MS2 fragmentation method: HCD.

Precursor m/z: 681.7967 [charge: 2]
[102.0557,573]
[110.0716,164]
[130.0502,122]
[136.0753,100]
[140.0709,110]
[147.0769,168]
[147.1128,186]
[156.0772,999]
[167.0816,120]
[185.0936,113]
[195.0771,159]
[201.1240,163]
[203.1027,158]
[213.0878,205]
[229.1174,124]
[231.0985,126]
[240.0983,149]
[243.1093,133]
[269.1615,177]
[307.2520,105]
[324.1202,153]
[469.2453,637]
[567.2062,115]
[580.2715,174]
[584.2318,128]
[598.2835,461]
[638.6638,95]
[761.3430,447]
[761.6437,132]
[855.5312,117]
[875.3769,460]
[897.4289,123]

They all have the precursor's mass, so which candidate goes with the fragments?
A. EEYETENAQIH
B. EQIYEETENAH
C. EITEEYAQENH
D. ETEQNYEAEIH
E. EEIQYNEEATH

ETEQNYEAEIH, option D. b and y ions that find a matching peak: 2 for A, 1 for B, 1 for C, 6 for D and 1 for E.

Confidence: very high, 99%
Labelled peaks:
- 102.0557: a1
- 110.0716: imm(H)
- 136.0753: imm(Y)
- 156.0772: y1
- 203.1027: a2
- 213.0878: b2-18
- 231.0985: b2
- 243.1093: internal QN
- 269.1615: y2
- 469.2453: y4
- 580.2715: y5-18
- 584.2318: b5-18
- 598.2835: y5
- 761.3430: y6